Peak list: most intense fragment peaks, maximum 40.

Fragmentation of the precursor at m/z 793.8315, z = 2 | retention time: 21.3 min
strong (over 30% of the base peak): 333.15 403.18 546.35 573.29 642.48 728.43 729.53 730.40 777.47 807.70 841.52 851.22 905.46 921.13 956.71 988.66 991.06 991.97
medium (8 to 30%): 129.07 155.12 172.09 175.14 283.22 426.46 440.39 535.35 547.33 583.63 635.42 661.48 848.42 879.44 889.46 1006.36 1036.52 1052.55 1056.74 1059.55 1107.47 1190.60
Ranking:
- M[Oxidation]GQMAMGGAM[Dioxidation]GINNR 0.40
- M[Oxidation]GQMAM[Dioxidation]GGAMGINNR 0.30
- MGQM[Oxidation]AMGGAM[Dioxidation]GINNR 0.20
- something unlisted 0.10
The site of the modification is ambiguous.
Protein match: Non-POU domain-containing octamer-binding protein (NONO, Q15233) | Location: 384-398 | Observed mass: 1585.648 Da
Peak labels (top candidate): 175.14 is y1; 333.15 is b3; 403.18 is y3; 535.35 is b5; 573.29 is y5; 851.22 is b9; 1052.55 is y10

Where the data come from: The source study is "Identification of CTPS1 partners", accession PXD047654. Origin (species): Homo sapiens. Sample conditions: strain: HEK293T; material: cells; extract: GFP-Trap immunoprecipitate, on-bead tryptic digest. The sample was digested using trypsin. Run on Orbitrap Fusion, fragmented with HCD. Low-resolution MS/MS; allow 0.5 m/z on fragment masses.